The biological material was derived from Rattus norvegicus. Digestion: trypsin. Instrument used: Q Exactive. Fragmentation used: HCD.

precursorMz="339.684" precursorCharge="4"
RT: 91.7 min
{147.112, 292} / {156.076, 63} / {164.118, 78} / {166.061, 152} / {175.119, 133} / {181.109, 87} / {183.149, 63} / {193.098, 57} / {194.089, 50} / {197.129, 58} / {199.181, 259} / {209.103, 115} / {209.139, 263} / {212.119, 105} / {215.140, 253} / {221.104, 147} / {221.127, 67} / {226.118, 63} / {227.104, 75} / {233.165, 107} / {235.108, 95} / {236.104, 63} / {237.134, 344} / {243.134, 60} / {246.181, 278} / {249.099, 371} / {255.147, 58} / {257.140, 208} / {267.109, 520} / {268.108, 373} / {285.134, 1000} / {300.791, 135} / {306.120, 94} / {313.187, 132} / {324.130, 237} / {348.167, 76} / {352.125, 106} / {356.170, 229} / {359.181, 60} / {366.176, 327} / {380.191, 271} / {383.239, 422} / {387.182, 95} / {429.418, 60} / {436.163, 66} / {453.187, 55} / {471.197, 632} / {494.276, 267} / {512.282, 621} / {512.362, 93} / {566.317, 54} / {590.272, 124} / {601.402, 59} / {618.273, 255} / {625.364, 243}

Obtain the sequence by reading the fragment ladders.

The precursor sits at m/z 339.684 with charge 4+, so the neutral mass is 1354.707 Da.

Beginning at water plus a proton (19.018), read the y ions from the C-terminus:
y1 147.112: +128.094 = K
y2 246.181: +99.069 = V
y3 383.239: +137.058 = H
y4 512.282: +129.043 = E
y5 625.364: +113.082 = L/I
Mass difference, last y ion to MH+: 730.35 = a gap that this step does not resolve

With a proton (1.007) as the starting point, the b ladder from the N-terminus reads:
b2 285.134: +284.127 = a gap that may be F + H (this step gives no order)
b3 356.170: +71.036 = A
b4 471.197: +115.027 = D
b5 618.273: +147.076 = F

The complement of y 625.364 lies 113.08 from b 618.273: L/I

The steps fix {284.127}ADFLLEHVK, where a mass stands for residues that they leave open. I and L are not distinguished.

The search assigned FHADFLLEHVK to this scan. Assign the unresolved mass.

FH accounts for the 284.127 gap (calc. 284.127).
Total: 1354.703 Da calculated, 1354.707 Da from the precursor.

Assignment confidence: 0.99
Peak annotations: b2 285.134 | b4 471.197 | y4 512.282 | int. EH 267.109 | y3 383.239 | int. EH-18 249.099 | int. HV 237.134 | b6^2 366.176 | y1 147.112 | y2 246.181 | int. LEH 380.191 | y4-18 494.276 | int. HV-28 209.139 | b5 618.273 | int. LE-28 215.140 | y5 625.364 | int. HAD 324.130 | b3 356.170 | a2 257.140 | y5^2 313.187 | a5 590.272 | int. HA 209.103 | int. HA-28 181.109 | b4^2 236.104 | int. LE 243.134 | b4-18 453.187